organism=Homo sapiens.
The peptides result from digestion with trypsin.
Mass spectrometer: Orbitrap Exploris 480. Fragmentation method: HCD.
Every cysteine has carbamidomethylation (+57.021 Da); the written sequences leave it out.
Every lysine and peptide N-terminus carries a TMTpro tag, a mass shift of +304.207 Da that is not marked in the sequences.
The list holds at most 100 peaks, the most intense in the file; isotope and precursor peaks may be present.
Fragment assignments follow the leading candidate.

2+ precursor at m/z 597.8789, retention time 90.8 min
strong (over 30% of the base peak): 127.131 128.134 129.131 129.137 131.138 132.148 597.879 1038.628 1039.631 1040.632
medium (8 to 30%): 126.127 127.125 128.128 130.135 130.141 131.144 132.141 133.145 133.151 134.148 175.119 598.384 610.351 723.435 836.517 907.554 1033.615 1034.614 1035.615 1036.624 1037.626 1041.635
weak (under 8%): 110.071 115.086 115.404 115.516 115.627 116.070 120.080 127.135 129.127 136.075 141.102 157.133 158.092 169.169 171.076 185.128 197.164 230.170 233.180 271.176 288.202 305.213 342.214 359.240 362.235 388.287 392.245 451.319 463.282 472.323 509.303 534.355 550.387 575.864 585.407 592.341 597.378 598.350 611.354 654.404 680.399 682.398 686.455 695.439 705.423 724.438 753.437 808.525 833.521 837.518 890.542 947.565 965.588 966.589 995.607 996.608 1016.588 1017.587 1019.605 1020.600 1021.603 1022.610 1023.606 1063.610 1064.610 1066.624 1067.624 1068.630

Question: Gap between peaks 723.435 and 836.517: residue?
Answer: The residue mass of leucine or isoleucine (L/I) is 113.084, which matches the gap of 113.082.

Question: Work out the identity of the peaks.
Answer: imm F = 120.080, reporter = 126.127, reporter = 127.125, reporter = 127.131, reporter = 127.135, reporter = 128.128, reporter = 128.134, reporter = 129.127, reporter = 129.131, reporter = 129.137, reporter = 130.135, reporter = 130.141, reporter = 131.138, reporter = 131.144, reporter = 132.141, reporter = 132.148, reporter = 133.145, reporter = 133.151, reporter = 134.148, y1-NH3 = 158.092, y1 = 175.119, y2-NH3 = 271.176, y2 = 288.202, tag ion = 305.213, y3-NH3 = 342.214, y3 = 359.240, b1 = 362.235, y4 = 472.323, b2 = 509.303, y5 = 585.407, b3-H2O = 592.341, precursor++ = 597.879, precursor++ iso1 = 598.384, b3 = 610.351, b3 iso1 = 611.354, y6 = 686.455, a4 = 695.439, b4-H2O = 705.423, b4 = 723.435, b4 iso1 = 724.438, a5 = 808.525, y7 = 833.521, b5 = 836.517, b5 iso1 = 837.518, b6 = 907.554

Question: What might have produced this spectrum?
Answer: GFTLIALR
Assignment confidence: 99%
Runners-up: n/a

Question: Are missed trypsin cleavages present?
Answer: The peptide contains none.

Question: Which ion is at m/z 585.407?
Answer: Ion: y5. m/z: 585.407. Corresponds to the last 5 residues (LIALR), charge 1+.

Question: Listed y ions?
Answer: y1, y2, y3, y4, y5, y6 and y7.

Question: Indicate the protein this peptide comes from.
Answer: Spondin-1 (SPON1, Q9HCB6), residues 92 to 99.